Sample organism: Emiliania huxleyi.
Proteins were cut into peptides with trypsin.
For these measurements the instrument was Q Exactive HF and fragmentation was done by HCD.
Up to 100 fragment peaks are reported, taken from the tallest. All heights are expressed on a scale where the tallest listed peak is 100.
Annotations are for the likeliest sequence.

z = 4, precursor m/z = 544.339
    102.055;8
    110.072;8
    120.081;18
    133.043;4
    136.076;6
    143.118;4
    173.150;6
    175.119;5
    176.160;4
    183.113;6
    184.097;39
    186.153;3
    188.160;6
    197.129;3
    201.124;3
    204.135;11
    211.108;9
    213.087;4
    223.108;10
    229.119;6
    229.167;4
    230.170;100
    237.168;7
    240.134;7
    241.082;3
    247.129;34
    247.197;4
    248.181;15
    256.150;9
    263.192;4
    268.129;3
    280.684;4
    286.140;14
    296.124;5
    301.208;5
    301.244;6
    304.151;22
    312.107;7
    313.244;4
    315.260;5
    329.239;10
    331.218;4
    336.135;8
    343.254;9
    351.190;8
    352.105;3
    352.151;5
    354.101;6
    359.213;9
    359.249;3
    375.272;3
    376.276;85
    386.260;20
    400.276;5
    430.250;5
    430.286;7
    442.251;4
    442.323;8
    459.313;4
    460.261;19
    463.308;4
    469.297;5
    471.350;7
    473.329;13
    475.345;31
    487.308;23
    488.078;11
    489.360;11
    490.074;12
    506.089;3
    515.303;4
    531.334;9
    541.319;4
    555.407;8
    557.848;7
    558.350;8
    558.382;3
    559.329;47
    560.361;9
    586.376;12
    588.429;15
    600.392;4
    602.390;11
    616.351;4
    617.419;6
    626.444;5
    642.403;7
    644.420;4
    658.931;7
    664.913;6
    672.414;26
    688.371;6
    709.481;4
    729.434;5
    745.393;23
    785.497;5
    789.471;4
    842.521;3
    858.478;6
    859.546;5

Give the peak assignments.
102.055 = E immonium | 230.170 = whole tag | 268.129 = internal VEG-H2O | 286.140 = internal VEG | 331.218 = a1 | 359.213 = b1 | 359.249 = y1-NH3 | 376.276 = y1 | 442.251 = b2-H2O | 460.261 = b2 | 475.345 = y2 | 531.334 = a3 | 541.319 = b3-H2O | 559.329 = b3 | 588.429 = y3 | 600.392 = internal IK(tmt)E | 602.390 = y6++ | 616.351 = internal K(tmt)EE | 658.931 = y7++ | 664.913 = b8++ | 688.371 = b4 | 729.434 = b9++ | 745.393 = b5 | 858.478 = b6

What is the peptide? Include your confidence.
(tmt)-ETVEGIIK(tmt)EELVK(tmt) [99%]

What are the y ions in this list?
y1, y2, y3, y6 and y7.